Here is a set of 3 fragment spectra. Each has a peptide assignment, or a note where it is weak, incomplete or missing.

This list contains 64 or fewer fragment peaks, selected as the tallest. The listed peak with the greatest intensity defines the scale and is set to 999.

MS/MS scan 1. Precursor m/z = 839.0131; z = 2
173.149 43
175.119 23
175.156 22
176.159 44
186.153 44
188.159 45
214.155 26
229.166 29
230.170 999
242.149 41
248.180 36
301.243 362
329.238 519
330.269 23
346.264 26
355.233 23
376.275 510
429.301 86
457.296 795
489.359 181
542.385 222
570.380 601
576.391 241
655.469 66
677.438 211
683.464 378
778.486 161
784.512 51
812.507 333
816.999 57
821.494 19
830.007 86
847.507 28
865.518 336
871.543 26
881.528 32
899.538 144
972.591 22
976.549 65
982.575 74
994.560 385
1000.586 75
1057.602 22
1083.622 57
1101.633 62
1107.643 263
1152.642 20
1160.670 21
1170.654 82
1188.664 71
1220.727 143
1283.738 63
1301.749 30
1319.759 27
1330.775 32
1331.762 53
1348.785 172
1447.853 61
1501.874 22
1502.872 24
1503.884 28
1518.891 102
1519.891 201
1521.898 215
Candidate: (+229.16)-VQLIESTTSLK(+229.16)
Confidence in the match: very high
Competing matches: none close
Annotated peaks:
173.149 43 ?
175.119 23 ?
175.156 22 ?
176.159 44 ?
186.153 44 ?
188.159 45 ?
214.155 26 internal QL-CO
229.166 29 ?
230.170 999 tag ion
242.149 41 internal QL
248.180 36 ?
301.243 362 a1
329.238 519 b1
330.269 23 ?
346.264 26 ?
355.233 23 internal QLI
376.275 510 y1
429.301 86 a2
457.296 795 b2
489.359 181 y2
542.385 222 a3
570.380 601 b3
576.391 241 y3
655.469 66 a4
677.438 211 y4
683.464 378 b4
778.486 161 y5
784.512 51 a5
812.507 333 b5
816.999 57 ?
821.494 19 ?
830.007 86 prec-H2O++
847.507 28 y6-H2O
865.518 336 y6
871.543 26 a6
881.528 32 b6-H2O
899.538 144 b6
972.591 22 a7
976.549 65 y7-H2O
982.575 74 b7-H2O
994.560 385 y7
1000.586 75 b7
1057.602 22 ?
1083.622 57 b8-H2O
1101.633 62 b8
1107.643 263 y8
1152.642 20 ?
1160.670 21 a9
1170.654 82 b9-H2O
1188.664 71 b9
1220.727 143 y9
1283.738 63 b10-H2O
1301.749 30 b10
1319.759 27 ?
1330.775 32 y10-H2O
1331.762 53 y10-NH3
1348.785 172 y10
1447.853 61 ?
1501.874 22 ?
1502.872 24 ?
1503.884 28 ?
1518.891 102 ?
1519.891 201 ?
1521.898 215 ?

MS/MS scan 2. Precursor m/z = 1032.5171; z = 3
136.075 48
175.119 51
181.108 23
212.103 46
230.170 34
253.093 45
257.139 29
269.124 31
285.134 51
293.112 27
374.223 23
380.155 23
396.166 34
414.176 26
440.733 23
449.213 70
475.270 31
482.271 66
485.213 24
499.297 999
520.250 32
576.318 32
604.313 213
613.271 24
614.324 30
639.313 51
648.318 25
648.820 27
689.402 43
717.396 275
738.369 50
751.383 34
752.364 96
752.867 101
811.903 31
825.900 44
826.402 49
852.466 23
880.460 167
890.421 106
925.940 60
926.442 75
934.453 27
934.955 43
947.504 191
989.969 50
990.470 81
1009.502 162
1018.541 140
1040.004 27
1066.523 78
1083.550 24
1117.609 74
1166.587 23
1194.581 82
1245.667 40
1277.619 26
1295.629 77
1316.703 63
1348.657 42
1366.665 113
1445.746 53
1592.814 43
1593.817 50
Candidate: (+229.16)-GSTEIYEGQTAHFEAQVAPVHDPNLR
Confidence in the match: very high
Competing matches: none close
Annotated peaks:
136.075 48 Y immonium
175.119 51 y1
181.108 23 ?
212.103 46 internal PN
230.170 34 tag ion
253.093 45 internal HD
257.139 29 internal HF-CO
269.124 31 ?
285.134 51 internal HF
293.112 27 internal YE
374.223 23 b2
380.155 23 ?
396.166 34 internal HFE-H2O
414.176 26 internal HFE
440.733 23 ?
449.213 70 internal PVHD
475.270 31 b3
482.271 66 y4-NH3
485.213 24 internal AHFE
499.297 999 y4
520.250 32 ?
576.318 32 a4
604.313 213 b4
613.271 24 ?
614.324 30 y5
639.313 51 ?
648.318 25 ?
648.820 27 ?
689.402 43 a5
717.396 275 b5
738.369 50 ?
751.383 34 y6
752.364 96 b12++
752.867 101 b12++ 13C
811.903 31 ?
825.900 44 b13++
826.402 49 b13++ 13C
852.466 23 a6
880.460 167 b6
890.421 106 b14++
925.940 60 b15++
926.442 75 b15++ 13C
934.453 27 ?
934.955 43 ?
947.504 191 y8
989.969 50 b16++
990.470 81 b16++ 13C
1009.502 162 b7
1018.541 140 y9
1040.004 27 ?
1066.523 78 b8
1083.550 24 ?
1117.609 74 y10
1166.587 23 a9
1194.581 82 b9
1245.667 40 y11
1277.619 26 b10-H2O
1295.629 77 b10
1316.703 63 y12
1348.657 42 b11-H2O
1366.665 113 b11
1445.746 53 y13
1592.814 43 y14
1593.817 50 y14 13C

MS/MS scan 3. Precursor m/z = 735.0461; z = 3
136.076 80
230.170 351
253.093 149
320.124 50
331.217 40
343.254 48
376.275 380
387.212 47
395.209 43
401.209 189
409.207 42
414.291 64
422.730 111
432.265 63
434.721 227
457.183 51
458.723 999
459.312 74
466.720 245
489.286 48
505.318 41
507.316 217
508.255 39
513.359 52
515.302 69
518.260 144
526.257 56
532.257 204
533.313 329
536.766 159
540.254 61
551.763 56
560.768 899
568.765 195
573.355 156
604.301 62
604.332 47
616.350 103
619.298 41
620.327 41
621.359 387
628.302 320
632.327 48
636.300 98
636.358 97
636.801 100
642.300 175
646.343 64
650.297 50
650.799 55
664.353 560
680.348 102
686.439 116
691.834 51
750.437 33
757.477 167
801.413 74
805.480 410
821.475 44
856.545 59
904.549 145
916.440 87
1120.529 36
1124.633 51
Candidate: (+229.16)-TTTM(+15.99)HDFGYVALNMK(+229.16)
Confidence in the match: low
Competing matches: (+229.16)-TTTMHDFGYVALNM(+15.99)K(+229.16) (low); (+229.16)-TTTMH(+15.99)DFGYVALNMK(+229.16) (very low)
Too few site-determining ions to place the modification firmly.
Annotated peaks (top candidate):
136.076 80 Y immonium
230.170 351 tag ion
253.093 149 ?
320.124 50 internal DFG
331.217 40 b1
343.254 48 ?
376.275 380 y1
387.212 47 ?
395.209 43 ?
401.209 189 ?
409.207 42 b5++
414.291 64 ?
422.730 111 ?
432.265 63 b2
434.721 227 ?
457.183 51 internal HDFG
458.723 999 ?
459.312 74 ?
466.720 245 b6++
489.286 48 ?
505.318 41 a3
507.316 217 y2
508.255 39 ?
513.359 52 ?
515.302 69 b3-H2O
518.260 144 ?
526.257 56 ?
532.257 204 ?
533.313 329 b3
536.766 159 ?
540.254 61 b7++
551.763 56 ?
560.768 899 ?
568.765 195 b8++
573.355 156 ?
604.301 62 ?
604.332 47 y3-NH3
616.350 103 b4-CH4SO
619.298 41 ?
620.327 41 ?
621.359 387 y3
628.302 320 ?
632.327 48 ?
636.300 98 ?
636.358 97 y9++
636.801 100 ?
642.300 175 ?
646.343 64 ?
650.297 50 b9++
650.799 55 b9++ 13C
664.353 560 ?
680.348 102 b4
686.439 116 ?
691.834 51 ?
750.437 33 ?
757.477 167 ?
801.413 74 ?
805.480 410 y5
821.475 44 ?
856.545 59 ?
904.549 145 y6
916.440 87 ?
1120.529 36 ?
1124.633 51 y8

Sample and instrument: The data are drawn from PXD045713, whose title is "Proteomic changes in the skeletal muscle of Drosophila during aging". The sample derives from Drosophila melanogaster. Sample details: run type: fraction series; strain: w1118; material: thorax (skeletal muscle), male; mixed conditions: age 1 week and 8 weeks; fraction: 3. Proteins were proteolysed with trypsin. Mass spectrometer Orbitrap Fusion, fragmentation HCD.